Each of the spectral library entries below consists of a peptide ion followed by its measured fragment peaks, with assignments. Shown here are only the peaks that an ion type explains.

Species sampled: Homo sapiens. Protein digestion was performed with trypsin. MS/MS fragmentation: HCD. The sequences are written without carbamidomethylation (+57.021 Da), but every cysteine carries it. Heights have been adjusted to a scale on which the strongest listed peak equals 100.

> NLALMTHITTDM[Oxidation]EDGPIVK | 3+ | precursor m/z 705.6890
110.071 = 4 imm. H
129.102 = 4 y1-H2O
130.086 = 3 y1-NH3
147.113 = 7 y1
200.140 = 100 a2
211.108 = 6 b2-NH3
215.139 = 2 internal IT
228.134 = 48 b2
239.114 = 5 internal TH
246.182 = 9 y2
251.151 = 5 internal HI
282.145 = 6 b3-NH3
299.171 = 29 b3
370.154 = 7 internal MTH
456.319 = 3 y4
483.238 = 2 internal LMTH
513.340 = 30 y5
628.359 = 10 y6
736.354 = 7 y13^2+
736.862 = 8 y13^2+ 13C
757.406 = 6 y7
786.883 = 5 y14^2+
820.404 = 5 y15-CH4SO^2+
852.396 = 9 y15^2+
876.948 = 6 y16-CH4SO^2+
908.944 = 14 y16^2+
912.465 = 10 y17-CH4SO^2+
912.968 = 13 y17-CH4SO^2+ 13C
935.960 = 5 y17-NH3^2+
944.464 = 34 y17^2+
955.469 = 2 y9-CH4SO
1056.520 = 3 y10-CH4SO
1120.520 = 6 y10
1157.564 = 11 y11-CH4SO
1221.565 = 24 y11
1270.648 = 4 y12-CH4SO
1334.642 = 9 y12
ID confidence: 0.99

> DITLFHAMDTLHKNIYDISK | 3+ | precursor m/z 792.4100
110.072 = 37 imm. H
120.082 = 4 imm. F
129.103 = 33 y1-H2O
130.087 = 14 y1-NH3
136.076 = 4 imm. Y
147.114 = 16 y1
187.145 = 7 internal IT-CO
201.124 = 100 a2
209.104 = 14 internal HA
215.140 = 7 internal IT
216.135 = 4 y2-H2O
229.119 = 23 b2
234.146 = 35 y2
285.137 = 18 internal FH
312.157 = 54 b3-H2O
330.167 = 33 b3
347.229 = 27 y3
356.173 = 6 internal FHA
425.241 = 19 b4-H2O
443.254 = 5 b4
462.261 = 5 y4
625.321 = 5 y5
852.454 = 9 y7
980.539 = 15 y8
ID confidence: 0.99